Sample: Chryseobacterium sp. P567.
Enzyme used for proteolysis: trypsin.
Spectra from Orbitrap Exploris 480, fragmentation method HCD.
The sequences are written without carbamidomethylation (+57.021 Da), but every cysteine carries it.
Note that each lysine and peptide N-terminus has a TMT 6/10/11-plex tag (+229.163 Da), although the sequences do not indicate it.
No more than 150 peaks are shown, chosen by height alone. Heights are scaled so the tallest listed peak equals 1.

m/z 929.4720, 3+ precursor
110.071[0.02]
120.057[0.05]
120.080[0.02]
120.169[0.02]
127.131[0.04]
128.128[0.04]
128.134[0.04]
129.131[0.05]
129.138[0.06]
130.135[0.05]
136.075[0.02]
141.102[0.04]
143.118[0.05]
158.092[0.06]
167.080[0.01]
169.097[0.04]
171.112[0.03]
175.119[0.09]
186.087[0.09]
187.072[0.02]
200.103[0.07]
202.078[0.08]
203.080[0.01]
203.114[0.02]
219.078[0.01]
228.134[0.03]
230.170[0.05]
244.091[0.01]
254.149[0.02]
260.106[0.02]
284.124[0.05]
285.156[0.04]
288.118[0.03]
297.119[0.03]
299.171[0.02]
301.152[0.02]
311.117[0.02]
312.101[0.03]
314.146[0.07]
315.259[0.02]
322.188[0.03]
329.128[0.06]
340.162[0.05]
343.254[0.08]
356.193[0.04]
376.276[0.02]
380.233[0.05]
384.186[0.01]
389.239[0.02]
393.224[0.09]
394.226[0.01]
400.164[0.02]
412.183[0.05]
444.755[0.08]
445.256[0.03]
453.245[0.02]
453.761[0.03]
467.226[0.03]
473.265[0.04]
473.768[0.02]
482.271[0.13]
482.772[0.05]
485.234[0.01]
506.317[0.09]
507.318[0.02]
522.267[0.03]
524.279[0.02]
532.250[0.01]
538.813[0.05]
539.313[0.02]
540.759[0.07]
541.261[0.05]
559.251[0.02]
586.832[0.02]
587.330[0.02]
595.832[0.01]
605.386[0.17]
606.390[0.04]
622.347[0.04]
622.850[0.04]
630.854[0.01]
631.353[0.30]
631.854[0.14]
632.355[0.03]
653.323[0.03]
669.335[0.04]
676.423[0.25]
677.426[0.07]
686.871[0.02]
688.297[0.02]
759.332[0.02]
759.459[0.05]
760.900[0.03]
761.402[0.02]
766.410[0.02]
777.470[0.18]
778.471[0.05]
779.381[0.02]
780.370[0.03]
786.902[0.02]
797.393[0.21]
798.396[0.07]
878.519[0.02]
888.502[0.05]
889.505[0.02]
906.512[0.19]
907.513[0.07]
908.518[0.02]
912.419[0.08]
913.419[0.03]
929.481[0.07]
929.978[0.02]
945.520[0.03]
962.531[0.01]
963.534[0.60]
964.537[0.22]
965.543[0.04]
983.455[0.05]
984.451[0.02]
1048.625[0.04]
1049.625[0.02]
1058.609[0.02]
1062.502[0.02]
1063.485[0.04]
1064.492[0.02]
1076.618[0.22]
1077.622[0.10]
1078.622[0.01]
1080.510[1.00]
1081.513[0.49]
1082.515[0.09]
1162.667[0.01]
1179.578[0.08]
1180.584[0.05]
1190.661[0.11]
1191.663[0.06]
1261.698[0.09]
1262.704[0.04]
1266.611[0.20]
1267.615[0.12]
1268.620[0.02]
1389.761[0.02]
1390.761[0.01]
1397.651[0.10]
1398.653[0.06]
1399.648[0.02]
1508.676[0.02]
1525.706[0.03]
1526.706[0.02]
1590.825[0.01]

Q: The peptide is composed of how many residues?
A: 23 residues in total.

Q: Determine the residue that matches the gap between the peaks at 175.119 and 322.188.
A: The two peaks differ by 147.069; this matches phenylalanine (F), residue mass 147.068.

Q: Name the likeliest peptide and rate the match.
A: IYVATEGINAQMSVPADQFEAFR [firm, 99%]

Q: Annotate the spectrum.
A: immonium F at 120.080, reporter at 127.131, reporter at 128.128, reporter at 128.134, reporter at 129.131, reporter at 129.138, reporter at 130.135, immonium Y at 136.075, int(PA-CO) at 141.102, int(VA-CO) at 143.118, y1-NH3 at 158.092, int(PA) at 169.097, int(VA) at 171.112, y1 at 175.119, int(NA) at 186.087, int(EG) at 187.072, int(AQ) at 200.103, int(MS) at 219.078, int(IN) at 228.134, whole tag at 230.170, int(DQ) at 244.091, int(QM) at 260.106, int(PAD) at 284.124, int(GIN) at 285.156, int(TEG) at 288.118, int(INA) at 299.171, int(NAQ) at 314.146, a1 at 315.259, y2 at 322.188, b1 at 343.254, int(GINA) at 356.193, y3 at 393.224, y3 isotope at 394.226, int(PADQ) at 412.183, b2 at 506.317, b2 isotope at 507.318, y4 at 522.267, y9-NH3++ at 532.250, y9++ at 540.759, y9++ isotope at 541.261, int(PADQF) at 559.251, b3 at 605.386, b3 isotope at 606.390, y5 at 669.335, b4 at 676.423, b4 isotope at 677.426, int(PADQFE) at 688.297, b5-H2O at 759.459, b5 at 777.470, b5 isotope at 778.471, y6-H2O at 779.381, y6-NH3 at 780.370, y6 at 797.393, y6 isotope at 798.396, a6 at 878.519, b6-H2O at 888.502, b6-H2O isotope at 889.505, b6 at 906.512, b6 isotope at 907.513, b6 2nd isotope at 908.518, y7 at 912.419, y7 isotope at 913.419, b7-H2O at 945.520, b7 at 963.534, b7 isotope at 964.537, b7 2nd isotope at 965.543, y8 at 983.455, y8 isotope at 984.451, a8 at 1048.625, a8 isotope at 1049.625, b8-H2O at 1058.609, y9-H2O at 1062.502, y9-NH3 at 1063.485, y9-NH3 isotope at 1064.492, b8 at 1076.618, b8 isotope at 1077.622, b8 2nd isotope at 1078.622, y9 at 1080.510, y9 isotope at 1081.513, y9 2nd isotope at 1082.515, a9 at 1162.667, y10 at 1179.578, y10 isotope at 1180.584, b9 at 1190.661, b9 isotope at 1191.663, b10 at 1261.698, b10 isotope at 1262.704, y11 at 1266.611, y11 isotope at 1267.615, y11 2nd isotope at 1268.620, b11 at 1389.761, b11 isotope at 1390.761, y12 at 1397.651, y12 isotope at 1398.653, y12 2nd isotope at 1399.648, y13-NH3 at 1508.676, y13 at 1525.706, y13 isotope at 1526.706

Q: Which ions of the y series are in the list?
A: y1, y2, y3, y4, y5, y6, y7, y8, y9, y10, y11, y12 and y13.

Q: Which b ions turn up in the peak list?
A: b1, b2, b3, b4, b5, b6, b7, b8, b9, b10 and b11.

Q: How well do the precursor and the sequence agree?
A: Compared with the calculated m/z (929.4722), the error amounts to -0.2 ppm.